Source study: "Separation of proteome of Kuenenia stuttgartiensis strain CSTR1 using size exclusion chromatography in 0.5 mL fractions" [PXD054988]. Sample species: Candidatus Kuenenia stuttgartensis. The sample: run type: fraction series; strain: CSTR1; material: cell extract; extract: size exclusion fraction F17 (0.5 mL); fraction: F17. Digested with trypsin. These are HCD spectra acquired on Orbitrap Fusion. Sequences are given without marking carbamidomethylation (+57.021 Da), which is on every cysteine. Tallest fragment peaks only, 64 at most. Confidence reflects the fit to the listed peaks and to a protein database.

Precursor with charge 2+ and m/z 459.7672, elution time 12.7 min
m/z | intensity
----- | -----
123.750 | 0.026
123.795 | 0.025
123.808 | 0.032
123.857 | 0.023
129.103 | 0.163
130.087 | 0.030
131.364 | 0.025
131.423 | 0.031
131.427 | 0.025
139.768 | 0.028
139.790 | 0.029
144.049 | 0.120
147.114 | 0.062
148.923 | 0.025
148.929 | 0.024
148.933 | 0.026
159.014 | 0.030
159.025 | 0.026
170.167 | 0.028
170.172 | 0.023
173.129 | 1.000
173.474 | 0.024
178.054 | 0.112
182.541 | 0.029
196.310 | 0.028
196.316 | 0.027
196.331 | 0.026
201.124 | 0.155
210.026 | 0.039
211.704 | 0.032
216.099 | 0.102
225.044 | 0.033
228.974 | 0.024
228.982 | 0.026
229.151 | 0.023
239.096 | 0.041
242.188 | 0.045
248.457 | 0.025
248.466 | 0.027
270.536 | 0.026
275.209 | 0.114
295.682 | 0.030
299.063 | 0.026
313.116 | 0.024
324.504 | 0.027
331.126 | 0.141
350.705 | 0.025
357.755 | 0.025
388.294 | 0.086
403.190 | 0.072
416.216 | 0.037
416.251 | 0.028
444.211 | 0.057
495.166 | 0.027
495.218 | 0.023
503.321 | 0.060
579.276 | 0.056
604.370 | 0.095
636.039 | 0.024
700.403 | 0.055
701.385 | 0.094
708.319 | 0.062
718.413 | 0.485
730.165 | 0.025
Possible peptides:
#1 SLNTDIKK (0.99)
Elemental formula: C39H71N11O14; Calculated mass: 917.5182 Da; Precursor mass error: +1.8 ppm; Share of listed intensity explained: 66%; Bonds covered: 7 of 7; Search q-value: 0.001; Taxon: Kuenenia stuttgartiensis; Observed mass: 917.520 Da
Fragment matches:
129.103 → y1-H2O
130.087 → y1-NH3
147.114 → y1
173.129 → a2
201.124 → b2
216.099 → int. NT
242.188 → int. IK
275.209 → y2
313.116 → int. NTD-H2O
331.126 → int. NTD
350.705 → y6-H2O²⁺
388.294 → y3
416.216 → b4
416.251 → y7²⁺
444.211 → int. LNTD
503.321 → y4
604.370 → y5
700.403 → y6-H2O
701.385 → y6-NH3
718.413 → y6